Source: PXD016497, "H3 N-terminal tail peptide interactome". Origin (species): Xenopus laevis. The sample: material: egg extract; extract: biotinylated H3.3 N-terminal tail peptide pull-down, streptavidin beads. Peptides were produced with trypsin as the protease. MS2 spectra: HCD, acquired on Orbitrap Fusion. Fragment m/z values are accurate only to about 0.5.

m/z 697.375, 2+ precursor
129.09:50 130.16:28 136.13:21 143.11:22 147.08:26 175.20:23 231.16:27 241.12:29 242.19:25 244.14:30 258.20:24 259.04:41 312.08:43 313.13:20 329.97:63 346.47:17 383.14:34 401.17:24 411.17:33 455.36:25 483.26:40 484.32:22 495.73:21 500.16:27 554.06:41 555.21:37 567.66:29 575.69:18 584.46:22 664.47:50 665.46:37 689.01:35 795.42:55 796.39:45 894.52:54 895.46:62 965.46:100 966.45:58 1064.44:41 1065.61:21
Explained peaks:
147.08 → y1
483.26 → y4
554.06 → y5
795.42 → y7
894.52 → y8
965.46 → y9
1064.44 → y10
259.04 → b2
329.97 → b3
500.16 → b5
129.09 → y1-H2O
241.12 → b2-H2O
312.08 → b3-H2O
411.17 → b4-H2O
231.16 → a2
401.17 → a4
966.45 → y9 M+1
1065.61 → y10 M+1
Peptide: EEAVAVLQAHQAK
How sure: 99%
Lower-ranked matches: none
PTMs: none
Elemental formula: C60H100N18O20
Specificity: one end was not made by the enzyme